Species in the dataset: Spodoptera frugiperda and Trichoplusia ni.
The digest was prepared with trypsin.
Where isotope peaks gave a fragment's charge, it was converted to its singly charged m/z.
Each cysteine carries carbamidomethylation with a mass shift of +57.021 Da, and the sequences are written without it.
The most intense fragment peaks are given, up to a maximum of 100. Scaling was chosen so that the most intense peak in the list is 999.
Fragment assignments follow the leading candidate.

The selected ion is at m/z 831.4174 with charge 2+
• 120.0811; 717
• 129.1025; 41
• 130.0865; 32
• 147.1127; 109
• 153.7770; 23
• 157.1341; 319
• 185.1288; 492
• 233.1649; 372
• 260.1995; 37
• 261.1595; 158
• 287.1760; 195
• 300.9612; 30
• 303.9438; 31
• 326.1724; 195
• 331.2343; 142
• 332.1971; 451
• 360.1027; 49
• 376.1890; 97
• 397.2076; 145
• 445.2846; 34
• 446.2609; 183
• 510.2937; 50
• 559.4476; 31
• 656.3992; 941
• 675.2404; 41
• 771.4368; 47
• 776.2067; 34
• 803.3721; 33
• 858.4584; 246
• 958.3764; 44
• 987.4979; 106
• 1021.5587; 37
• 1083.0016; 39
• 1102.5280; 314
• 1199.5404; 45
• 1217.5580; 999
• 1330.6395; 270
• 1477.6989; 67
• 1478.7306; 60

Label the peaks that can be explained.
y1 at 147.1127, y2 at 260.1995, y3 at 331.2343, y4 at 446.2609, y6 at 656.3992, y8 at 858.4584, y9 at 987.4979, y10 at 1102.5280, y11 at 1217.5580, y12 at 1330.6395, y13 at 1477.6989, b2 at 185.1288, b3 at 332.1971, b4 at 445.2846, y1-H2O at 129.1025, y1-NH3 at 130.0865, y11-H2O at 1199.5404, a2 at 157.1341, internal-LF-CO at 233.1649, internal-LF at 261.1595, internal-DPL at 326.1724, internal-DDE at 360.1027, internal-FLD at 376.1890, internal-PLDA at 397.2076, internal-PLDAL at 510.2937, F immonium at 120.0811

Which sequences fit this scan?
ALFLDDESDPLDALK 99%

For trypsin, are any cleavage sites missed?
No.

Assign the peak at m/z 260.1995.
m/z 260.1995 is labelled y2, which refers to the last 2 residues (LK), charge 1+.

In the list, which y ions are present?
y1, y2, y3, y4, y6, y8, y9, y10, y11, y12 and y13.

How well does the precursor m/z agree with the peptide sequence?
Theoretical m/z 831.4171; mass error +0.4 ppm.